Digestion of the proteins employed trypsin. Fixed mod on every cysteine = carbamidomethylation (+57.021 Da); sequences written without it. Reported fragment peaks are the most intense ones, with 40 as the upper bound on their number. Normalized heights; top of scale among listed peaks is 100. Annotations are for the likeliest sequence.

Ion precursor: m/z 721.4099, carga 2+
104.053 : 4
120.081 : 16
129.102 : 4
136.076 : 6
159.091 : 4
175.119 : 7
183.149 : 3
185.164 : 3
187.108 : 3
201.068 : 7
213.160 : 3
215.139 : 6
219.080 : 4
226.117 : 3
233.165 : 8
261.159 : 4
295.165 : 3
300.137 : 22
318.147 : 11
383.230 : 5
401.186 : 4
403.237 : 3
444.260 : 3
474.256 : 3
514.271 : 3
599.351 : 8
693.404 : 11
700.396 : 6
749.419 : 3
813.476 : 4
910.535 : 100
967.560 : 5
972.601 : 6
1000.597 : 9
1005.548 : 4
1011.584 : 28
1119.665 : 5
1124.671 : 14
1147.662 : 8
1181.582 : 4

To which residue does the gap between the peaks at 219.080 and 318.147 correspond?
Peak-to-peak difference 99.067; matches valine (V), residue mass 99.068.

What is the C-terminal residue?
Arginine (R)

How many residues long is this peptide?
Peptide length = 13 residues.

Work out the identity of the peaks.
{"imm. M": 104.053, "y1+": 175.119, "VL-CO internal": 185.164, "SV internal": 187.108, "b2-H2O+": 201.068, "VL internal": 213.160, "LT internal": 215.139, "b2+": 219.080, "b3-H2O+": 300.137, "b3+": 318.147, "b5-H2O+": 514.271, "y5+": 599.351, "y6+": 700.396, "y7+": 813.476, "y8+": 910.535, "y9+": 1011.584, "y10+": 1124.671}

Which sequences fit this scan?
MSVLTPLTPVIDR
Est. probability: 0.99

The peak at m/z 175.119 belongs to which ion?
m/z 175.119 is identified as y1+, representing the last residue (R), charge 1+.

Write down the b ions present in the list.
b2 and b3.

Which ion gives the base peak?
That's y8+ at m/z 910.535, in other words the last 8 residues (PLTPVIDR), charge 1+.

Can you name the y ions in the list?
y1, y5, y6, y7, y8, y9 and y10.